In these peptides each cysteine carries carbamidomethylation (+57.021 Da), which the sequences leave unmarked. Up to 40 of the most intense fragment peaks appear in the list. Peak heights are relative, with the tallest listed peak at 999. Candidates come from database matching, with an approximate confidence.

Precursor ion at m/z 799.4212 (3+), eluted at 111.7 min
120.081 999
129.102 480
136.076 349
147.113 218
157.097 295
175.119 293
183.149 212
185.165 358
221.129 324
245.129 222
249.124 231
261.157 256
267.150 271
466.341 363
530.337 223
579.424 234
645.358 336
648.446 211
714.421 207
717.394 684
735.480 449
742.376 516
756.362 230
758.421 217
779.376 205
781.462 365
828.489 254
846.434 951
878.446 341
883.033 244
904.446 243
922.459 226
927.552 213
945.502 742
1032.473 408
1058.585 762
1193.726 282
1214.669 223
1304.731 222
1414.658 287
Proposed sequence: FTTTGTEALLM[Oxidation]GVLVEGTNLANK (prob. 90%)
Modifications: oxidation on M11 | Error: +4.7 ppm | Species: Pisum sativum | Neutral mass: 2395.242 Da | Order not fixed by the main ion series: F1-T2, T3-L9, L10-M11, G12-V13, G17-A21
Labelled peaks: 147.113 [y1], 261.157 [y2], 717.394 [y7], 846.434 [y8], 945.502 [y9], 1058.585 [y10], 1214.669 [y12], 249.124 [b2], 922.459 [b9], 129.102 [y1-H2O], 904.446 [b9-H2O], 221.129 [a2], 157.097 [internal-GV], 120.081 [immonium F]

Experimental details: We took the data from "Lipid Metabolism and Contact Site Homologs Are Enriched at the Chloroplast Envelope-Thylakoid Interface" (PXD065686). This sample is of Lathyrus oleraceus origin. The digestion used trypsin. The mass spectrometer was Orbitrap Eclipse.